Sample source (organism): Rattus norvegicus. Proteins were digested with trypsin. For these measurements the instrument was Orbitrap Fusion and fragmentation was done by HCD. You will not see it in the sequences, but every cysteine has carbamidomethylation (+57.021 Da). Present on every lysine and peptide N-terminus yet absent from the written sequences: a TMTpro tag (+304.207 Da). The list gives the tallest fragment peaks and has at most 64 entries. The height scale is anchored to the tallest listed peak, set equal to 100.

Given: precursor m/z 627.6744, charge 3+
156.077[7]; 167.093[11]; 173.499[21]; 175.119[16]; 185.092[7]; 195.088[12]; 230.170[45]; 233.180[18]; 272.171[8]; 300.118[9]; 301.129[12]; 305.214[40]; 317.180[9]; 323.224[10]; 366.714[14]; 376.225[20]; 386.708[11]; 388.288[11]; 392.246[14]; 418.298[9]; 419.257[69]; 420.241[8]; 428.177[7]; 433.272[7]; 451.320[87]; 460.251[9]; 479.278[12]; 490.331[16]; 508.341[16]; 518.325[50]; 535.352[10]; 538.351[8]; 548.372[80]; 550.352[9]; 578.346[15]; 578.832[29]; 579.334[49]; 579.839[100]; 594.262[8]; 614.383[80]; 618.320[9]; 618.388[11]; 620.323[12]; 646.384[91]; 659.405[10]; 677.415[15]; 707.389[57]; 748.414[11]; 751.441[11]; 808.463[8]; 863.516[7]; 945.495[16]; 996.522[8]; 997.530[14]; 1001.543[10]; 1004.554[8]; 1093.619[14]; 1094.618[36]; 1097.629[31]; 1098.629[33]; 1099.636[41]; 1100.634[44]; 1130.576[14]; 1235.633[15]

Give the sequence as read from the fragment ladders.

Precursor: m/z 627.6744; charge: 3+; neutral mass: 1880.001 Da.

We read the y series from the C-terminus, starting from water plus a proton (19.018):
y1 451.320: +432.302 = K(+304.21)
y2 614.383: +163.063 = Y
y3 751.441: +137.058 = H
y4 808.463: +57.022 = G
y? 1235.633: +427.170 = a gap (residues unknown)
The last y ion falls 645.38 short of MH+, which corresponds to a gap (residues unknown)

Beginning at a proton (1.007), read the b ions from the N-terminus:
b1 419.257: +418.250 = N with the terminal +304.21
b2 518.325: +99.068 = V
b3 646.384: +128.059 = Q
b? 945.495: +299.111 = a gap (residues unknown)
b? 1130.576: +185.081 = a gap, perhaps A + N, or G + Q
MH+ minus water minus the last b ion: 732.42 = a gap (residues unknown)

Given the precursor mass, the b ion at 945.495 and the y ion at 808.463 break bonds that are 128.06 apart: Q

So far the sequence reads NVQ[299.111 Da]QGHYK, with masses in place of the unread parts.

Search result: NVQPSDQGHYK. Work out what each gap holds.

PSD weighs 299.112, for the gap of 299.111.
Calculated mass 1880.004 Da; observed 1880.001 Da.

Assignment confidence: 0.99
Matched peaks: [(300.118, "PSD internal"), (305.214, "tag ion"), (376.225, "y(3)^2+"), (419.257, "b(1)"), (428.177, "QPSD internal"), (451.320, "y(1)"), (460.251, "y(5)-NH3^2+"), (490.331, "a(2)"), (518.325, "b(2)"), (614.383, "y(2)"), (618.320, "y(8)^2+"), (618.388, "a(3)"), (646.384, "b(3)"), (751.441, "y(3)"), (808.463, "y(4)"), (945.495, "b(6)"), (1130.576, "b(8)"), (1235.633, "y(8)")]